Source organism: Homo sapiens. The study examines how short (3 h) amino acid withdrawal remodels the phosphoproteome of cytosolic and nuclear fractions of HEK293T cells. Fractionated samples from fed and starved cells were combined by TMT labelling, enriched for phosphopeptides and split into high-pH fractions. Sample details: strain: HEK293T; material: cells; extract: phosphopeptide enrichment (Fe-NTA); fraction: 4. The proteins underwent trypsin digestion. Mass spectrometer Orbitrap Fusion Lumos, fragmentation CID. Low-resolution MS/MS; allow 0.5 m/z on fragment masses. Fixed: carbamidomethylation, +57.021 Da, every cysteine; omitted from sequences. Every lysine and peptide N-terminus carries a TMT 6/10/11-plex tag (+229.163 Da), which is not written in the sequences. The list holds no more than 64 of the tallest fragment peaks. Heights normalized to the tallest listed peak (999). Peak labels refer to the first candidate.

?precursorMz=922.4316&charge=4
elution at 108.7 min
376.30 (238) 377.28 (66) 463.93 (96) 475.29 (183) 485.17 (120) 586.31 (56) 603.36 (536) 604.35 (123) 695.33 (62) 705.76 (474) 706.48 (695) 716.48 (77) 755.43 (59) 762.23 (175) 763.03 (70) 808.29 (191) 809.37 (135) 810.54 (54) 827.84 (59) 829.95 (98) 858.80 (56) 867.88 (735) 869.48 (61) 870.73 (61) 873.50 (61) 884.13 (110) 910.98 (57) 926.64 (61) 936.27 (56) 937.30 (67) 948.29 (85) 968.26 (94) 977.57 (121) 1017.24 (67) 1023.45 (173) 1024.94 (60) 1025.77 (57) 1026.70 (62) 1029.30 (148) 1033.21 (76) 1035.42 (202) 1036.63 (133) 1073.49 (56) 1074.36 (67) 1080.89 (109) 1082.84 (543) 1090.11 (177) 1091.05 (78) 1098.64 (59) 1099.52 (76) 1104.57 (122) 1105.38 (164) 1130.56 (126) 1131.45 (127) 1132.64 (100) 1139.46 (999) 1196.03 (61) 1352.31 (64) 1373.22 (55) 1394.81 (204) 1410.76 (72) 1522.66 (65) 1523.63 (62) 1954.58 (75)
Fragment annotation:
* 376.30 = y1
* 377.28 = y1 13C
* 463.93 = y6++
* 475.29 = y2
* 586.31 = y3-NH3
* 603.36 = y3
* 604.35 = y3 13C
* 716.48 = y4
* 762.23 = y12++ or b11++
* 808.29 = b5-H3PO4
* 867.88 = y14++
* 926.64 = y6
* 968.26 = y16++ or b15-H2O++
* 977.57 = b15++
* 1073.49 = b17-H2O++
* 1082.84 = b17++ or y18++
* 1090.11 = b18-H3PO4++
* 1098.64 = y8
* 1352.31 = b9
* 1410.76 = y11
* 1522.66 = b11
* 1523.63 = b11 13C
Interpretation: NIS[Phospho]S[Phospho]DDSEDGLDDSNPLLPQSGDPLIQVK - very weak; alternatively NIS[Phospho]SDDS[Phospho]EDGLDDSNPLLPQSGDPLIQVK - very weak; alternatively NISS[Phospho]DDS[Phospho]EDGLDDSNPLLPQSGDPLIQVK - very weak; alternatively NIS[Phospho]SDDSEDGLDDS[Phospho]NPLLPQSGDPLIQVK - very weak
Protein match: Chromatin-remodeling ATPase INO80 (INO80, Q9ULG1) | Location: 45-73